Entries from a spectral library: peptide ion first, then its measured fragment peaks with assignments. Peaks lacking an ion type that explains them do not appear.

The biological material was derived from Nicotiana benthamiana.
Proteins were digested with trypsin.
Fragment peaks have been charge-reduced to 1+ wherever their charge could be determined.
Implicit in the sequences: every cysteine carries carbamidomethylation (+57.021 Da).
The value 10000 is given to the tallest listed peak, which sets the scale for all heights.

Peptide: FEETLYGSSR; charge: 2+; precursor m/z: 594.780
102.06[1508] (imm. E)
120.08[10000] (imm. F)
136.08[3440] (imm. Y)
158.09[463] (y1-NH3)
175.12[1715] (y1)
197.13[454] (internal TL-H2O)
215.14[401] (internal TL)
249.12[7261] (a2)
277.12[5684] (b2)
342.13[606] (internal EET-H2O)
349.18[482] (y3)
360.14[407] (internal EET)
406.16[1018] (b3)
406.20[4214] (y4)
489.20[595] (b4-H2O)
507.21[613] (b4)
569.27[7983] (y5)
682.35[3406] (y6)
783.40[4775] (y7)
894.43[1379] (y8-H2O)
912.44[8872] (y8)
1023.48[670] (y9-H2O)
1041.48[1472] (y9)
Reliability: 0.99

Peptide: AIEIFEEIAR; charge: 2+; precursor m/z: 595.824
102.06[376] (imm. E)
120.08[2087] (imm. F)
157.13[10000] (a2)
158.09[136] (y1-NH3)
175.12[1099] (y1)
185.13[5791] (b2)
215.14[1813] (internal IE-CO)
225.12[219] (internal IE-H2O)
229.13[166] (y2-NH3)
243.13[895] (internal IE)
246.16[648] (y2)
277.12[425] (internal FE)
286.18[145] (a3)
296.16[137] (b3-H2O)
314.17[3679] (b3)
359.24[944] (y3)
372.19[185] (internal EIF-H2O)
382.70[195] (y6++)
390.20[119] (internal EIF)
399.26[144] (a4)
406.16[242] (internal FEE)
427.26[321] (b4)
488.28[1903] (y4)
519.24[206] (internal EIFE)
599.32[208] (y5-H2O)
617.33[3020] (y5)
764.39[8594] (y6)
877.48[4863] (y7)
988.51[694] (y8-H2O)
1006.52[7524] (y8)
Reliability: 0.99